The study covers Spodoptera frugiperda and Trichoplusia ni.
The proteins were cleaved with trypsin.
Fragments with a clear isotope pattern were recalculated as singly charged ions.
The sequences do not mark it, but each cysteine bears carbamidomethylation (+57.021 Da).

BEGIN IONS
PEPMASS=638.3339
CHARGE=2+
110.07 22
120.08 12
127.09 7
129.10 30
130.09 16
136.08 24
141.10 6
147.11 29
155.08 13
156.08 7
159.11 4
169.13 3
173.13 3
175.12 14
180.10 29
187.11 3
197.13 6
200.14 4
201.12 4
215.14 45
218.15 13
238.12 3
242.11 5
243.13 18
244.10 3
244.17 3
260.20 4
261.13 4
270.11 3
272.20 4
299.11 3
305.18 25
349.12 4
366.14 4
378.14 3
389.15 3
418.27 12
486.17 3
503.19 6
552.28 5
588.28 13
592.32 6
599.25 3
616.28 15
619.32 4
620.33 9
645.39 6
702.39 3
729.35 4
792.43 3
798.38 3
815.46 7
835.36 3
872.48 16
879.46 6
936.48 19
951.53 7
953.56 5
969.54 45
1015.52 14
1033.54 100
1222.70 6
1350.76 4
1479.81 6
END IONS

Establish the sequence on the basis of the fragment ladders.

Neutral precursor mass: 1274.653 Da, from m/z 638.3339 at charge 2+.

y ladder as read from the C-terminus, with water plus a proton (19.018) as the base:
y1 147.11: +128.09 = K
y2 218.15: +71.04 = A
y3 305.18: +87.03 = S
y4 418.27: +113.09 = L/I
y6 645.39: +227.12 = a gap, perhaps A + R, or L/I + N, or Q + V
y7 792.43: +147.04 = M(+15.99)
y8 879.46: +87.03 = S
y9 936.48: +57.02 = G
y10 1033.54: +97.06 = P
Subtract the last y ion from the whole peptide (MH+): 242.12 = a gap, perhaps E + L/I, or K + N, or N + Q

The steps fix <gap 242.12>PGSM[+15.9949]<gap 227.12>LSAK, where a mass stands for residues that they leave open. Mass does not tell L from I, so L stands for either.

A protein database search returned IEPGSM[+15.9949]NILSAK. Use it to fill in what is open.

The gap of 242.12 is IE, calculated 242.127.
The gap of 227.12 is NI, calculated 227.127.
Calculated mass 1274.654 Da; observed 1274.653 Da.

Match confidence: 99%
Explained peaks:
m/z 127.09: int PG-CO
m/z 129.10: y1-H2O
m/z 130.09: y1-NH3
m/z 147.11: y1
m/z 155.08: int PG
m/z 200.14: y2-H2O
m/z 201.12: y2-NH3
m/z 215.14: a2
m/z 218.15: y2
m/z 242.11: int PGS
m/z 243.13: b2
m/z 305.18: y3
m/z 349.12: int SM[+15.9949]N
m/z 389.15: int PGSM[+15.9949]
m/z 418.27: y4
m/z 503.19: int PGSM[+15.9949]N
m/z 616.28: int PGSM[+15.9949]NI
m/z 645.39: y6
m/z 792.43: y7
m/z 815.46: y8-CH4SO
m/z 872.48: y9-CH4SO
m/z 879.46: y8
m/z 936.48: y9
m/z 969.54: y10-CH4SO
m/z 1015.52: y10-H2O
m/z 1033.54: y10